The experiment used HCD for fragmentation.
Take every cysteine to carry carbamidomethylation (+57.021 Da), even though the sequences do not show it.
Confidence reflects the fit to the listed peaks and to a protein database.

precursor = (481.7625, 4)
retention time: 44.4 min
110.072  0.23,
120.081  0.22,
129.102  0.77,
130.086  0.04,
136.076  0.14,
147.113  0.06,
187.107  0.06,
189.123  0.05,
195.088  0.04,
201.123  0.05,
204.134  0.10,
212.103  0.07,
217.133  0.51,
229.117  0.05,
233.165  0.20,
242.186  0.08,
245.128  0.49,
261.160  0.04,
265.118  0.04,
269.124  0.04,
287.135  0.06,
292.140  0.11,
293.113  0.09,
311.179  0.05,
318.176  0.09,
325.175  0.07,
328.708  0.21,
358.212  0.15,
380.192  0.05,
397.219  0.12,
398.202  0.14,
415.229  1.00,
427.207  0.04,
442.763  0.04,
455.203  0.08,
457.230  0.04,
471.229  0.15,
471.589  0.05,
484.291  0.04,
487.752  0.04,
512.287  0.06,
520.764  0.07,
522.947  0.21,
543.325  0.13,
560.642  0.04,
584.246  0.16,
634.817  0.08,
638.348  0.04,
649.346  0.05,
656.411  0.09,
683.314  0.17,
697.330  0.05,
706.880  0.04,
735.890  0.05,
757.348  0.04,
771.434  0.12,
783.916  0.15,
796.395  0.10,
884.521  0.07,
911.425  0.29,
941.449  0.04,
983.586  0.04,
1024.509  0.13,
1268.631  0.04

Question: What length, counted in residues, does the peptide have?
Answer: Residue count: 17.

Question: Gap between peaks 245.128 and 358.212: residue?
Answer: They sit 113.084 apart, and that matches leucine or isoleucine (L/I) (residue mass 113.084).

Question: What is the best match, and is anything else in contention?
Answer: PFLPGHYEVLDLKPNGK
Reliability: 99%

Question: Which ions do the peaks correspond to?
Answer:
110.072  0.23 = H immonium,
120.081  0.22 = F immonium,
129.102  0.77 = y1-H2O+,
130.086  0.04 = y1-NH3+,
136.076  0.14 = Y immonium,
147.113  0.06 = y1+,
187.107  0.06 = y2-NH3+,
189.123  0.05 = unassigned,
195.088  0.04 = internal GH,
201.123  0.05 = internal EV-CO,
204.134  0.10 = y2+,
212.103  0.07 = internal PN,
217.133  0.51 = a2+,
229.117  0.05 = internal EV,
233.165  0.20 = internal FL-CO,
242.186  0.08 = internal LK,
245.128  0.49 = b2+,
261.160  0.04 = internal FL,
265.118  0.04 = internal YE-CO,
269.124  0.04 = internal PNG,
287.135  0.06 = unassigned,
292.140  0.11 = internal PGH,
293.113  0.09 = internal YE,
311.179  0.05 = unassigned,
318.176  0.09 = y3+,
325.175  0.07 = b6++,
328.708  0.21 = y6++,
358.212  0.15 = b3+,
380.192  0.05 = unassigned,
397.219  0.12 = y4-H2O+,
398.202  0.14 = y4-NH3+,
415.229  1.00 = y4+,
427.207  0.04 = unassigned,
442.763  0.04 = y8++,
455.203  0.08 = internal PGHY,
457.230  0.04 = internal EVLD,
471.229  0.15 = b8++,
471.589  0.05 = y12+++,
484.291  0.04 = a5+,
487.752  0.04 = unassigned,
512.287  0.06 = b5+,
520.764  0.07 = b9++,
522.947  0.21 = y14+++,
543.325  0.13 = y5+,
560.642  0.04 = y15+++,
584.246  0.16 = internal PGHYE,
634.817  0.08 = b11++,
638.348  0.04 = y11++,
649.346  0.05 = b6+,
656.411  0.09 = y6+,
683.314  0.17 = internal PGHYEV,
697.330  0.05 = unassigned,
706.880  0.04 = y12++,
735.890  0.05 = unassigned,
757.348  0.04 = unassigned,
771.434  0.12 = y7+,
783.916  0.15 = y14++,
796.395  0.10 = unassigned,
884.521  0.07 = y8+,
911.425  0.29 = unassigned,
941.449  0.04 = b8+,
983.586  0.04 = y9+,
1024.509  0.13 = unassigned,
1268.631  0.04 = b11+

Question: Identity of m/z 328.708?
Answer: The ion observed at m/z 328.708 is y6++. It represents the last 6 residues (LKPNGK), charge 2+.